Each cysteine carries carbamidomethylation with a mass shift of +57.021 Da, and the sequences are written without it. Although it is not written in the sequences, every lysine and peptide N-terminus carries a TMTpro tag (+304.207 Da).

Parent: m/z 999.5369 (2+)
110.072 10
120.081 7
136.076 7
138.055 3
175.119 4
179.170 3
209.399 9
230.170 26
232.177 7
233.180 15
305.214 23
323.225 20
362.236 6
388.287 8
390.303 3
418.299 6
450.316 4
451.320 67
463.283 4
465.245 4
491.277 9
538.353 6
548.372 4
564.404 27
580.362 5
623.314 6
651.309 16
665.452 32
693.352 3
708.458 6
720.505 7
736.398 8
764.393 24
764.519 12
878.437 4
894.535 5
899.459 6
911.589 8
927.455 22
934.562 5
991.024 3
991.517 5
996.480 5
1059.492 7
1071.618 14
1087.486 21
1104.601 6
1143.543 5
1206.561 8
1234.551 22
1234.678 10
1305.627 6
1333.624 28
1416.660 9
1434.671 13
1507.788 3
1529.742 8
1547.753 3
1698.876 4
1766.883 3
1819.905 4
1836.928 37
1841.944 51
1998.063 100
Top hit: GECLYCFVTLK (prob. 99%)
Modifications: only the fixed ones
Calculated monoisotopic mass: 1997.0611 Da
Matched intensity: 66%
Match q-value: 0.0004
Precursor neutral mass: 1997.059 Da
Stretches of unproven order: none
Labelled peaks:
110.072 10 ?
120.081 7 F immonium
136.076 7 Y immonium
138.055 3 ?
175.119 4 ?
179.170 3 ?
209.399 9 ?
230.170 26 ?
232.177 7 ?
233.180 15 ?
305.214 23 cleaved tag
323.225 20 ?
362.236 6 b1
388.287 8 ?
390.303 3 ?
418.299 6 ?
450.316 4 ?
451.320 67 y1
463.283 4 a2
465.245 4 ?
491.277 9 b2
538.353 6 ?
548.372 4 ?
564.404 27 y2
580.362 5 ?
623.314 6 a3
651.309 16 b3
665.452 32 y3
693.352 3 ?
708.458 6 ?
720.505 7 ?
736.398 8 a4
764.393 24 b4
764.519 12 y4
878.437 4 ?
894.535 5 ?
899.459 6 a5
911.589 8 y5
927.455 22 b5
934.562 5 ?
991.024 3 prec-NH3^2
991.517 5 prec-NH3^2 iso1
996.480 5 ?
1059.492 7 a6
1071.618 14 y6
1087.486 21 b6
1104.601 6 ?
1143.543 5 ?
1206.561 8 a7
1234.551 22 b7
1234.678 10 y7
1305.627 6 a8
1333.624 28 b8
1416.660 9 b9-H2O
1434.671 13 b9
1507.788 3 y9
1529.742 8 b10-H2O
1547.753 3 b10
1698.876 4 ?
1766.883 3 ?
1819.905 4 ?
1836.928 37 ?
1841.944 51 ?
1998.063 100 prec

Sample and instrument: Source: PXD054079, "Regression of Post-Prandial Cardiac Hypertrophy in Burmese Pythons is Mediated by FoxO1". This sample is of Python bivittatus origin. The study asks how post-prandial cardiac hypertrophy in Burmese pythons regresses during fasting after a meal. Python ventricular tissue from several feeding timepoints (2 pythons per timepoint, 2 preparations per ventricle) was profiled by TMT-based proteomics alongside transcriptomics, and FoxO1 function was tested in cultured cardiomyocytes treated with post-fed python plasma. The sample: material: heart ventricle tissue; mixed: pooled feeding timepoints (TMT multiplex). Protease: trypsin. The mass spectrometer used for acquisition was Q Exactive HF-X. Fragment m/z values are singly charged equivalents where a charge could be assigned, and as recorded otherwise.